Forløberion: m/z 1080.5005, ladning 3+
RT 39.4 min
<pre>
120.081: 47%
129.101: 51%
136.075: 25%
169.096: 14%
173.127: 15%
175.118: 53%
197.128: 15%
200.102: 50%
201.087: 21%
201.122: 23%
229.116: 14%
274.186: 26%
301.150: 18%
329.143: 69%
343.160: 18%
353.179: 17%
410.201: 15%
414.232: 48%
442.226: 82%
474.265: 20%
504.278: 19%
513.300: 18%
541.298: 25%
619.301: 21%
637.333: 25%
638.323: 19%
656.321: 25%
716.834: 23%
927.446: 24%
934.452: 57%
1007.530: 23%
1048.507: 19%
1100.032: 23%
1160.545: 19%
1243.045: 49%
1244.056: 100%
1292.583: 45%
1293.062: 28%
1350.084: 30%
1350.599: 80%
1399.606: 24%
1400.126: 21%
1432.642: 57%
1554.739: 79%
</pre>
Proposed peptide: GAAELVDVGDDWDDQVGFEVDKEIYAEVR
Probability correct: 90%
Formula: C142H211N35O52; Share of listed intensity explained: 50%; Bonds covered: 12 of 28; Taxon: Vibrio cholerae; Neutral mass: 3238.480 Da; Stretches of unproven order: G1-A3, G9-D10, D11-D21, K22-I24, A26-E27
Marked peaks: 442.226 = b5, 329.143 = b4, 175.118 = y1, 200.102 = b3, 1243.045 = y21^2, 414.232 = a5, 120.081 = immonium F, 1292.583 = y22^2, 274.186 = y2, 656.321 = b7, 136.075 = immonium Y, 541.298 = b6, 637.333 = y5, 927.446 = b10, 201.122 = int EV-28, 201.087 = int AE, 474.265 = y4, 504.278 = y8^2, 513.300 = a6, 301.150 = a4, 343.160 = int DQV, 229.116 = int EV

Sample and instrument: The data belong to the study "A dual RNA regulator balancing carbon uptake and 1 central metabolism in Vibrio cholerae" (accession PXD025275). Sampled organism(s): Vibrio cholerae O1 biovar El Tor str. N16961. Experimental condition: material: cell lysate immunoprecipitate; genotype: wild type with SPA-tagged vcdP over-expression plasmid; treatment: anti-FLAG pull-down; medium: LB; time: mid-log phase. Cleaved with trypsin. Instrument: Q Exactive Plus; fragmentation: HCD.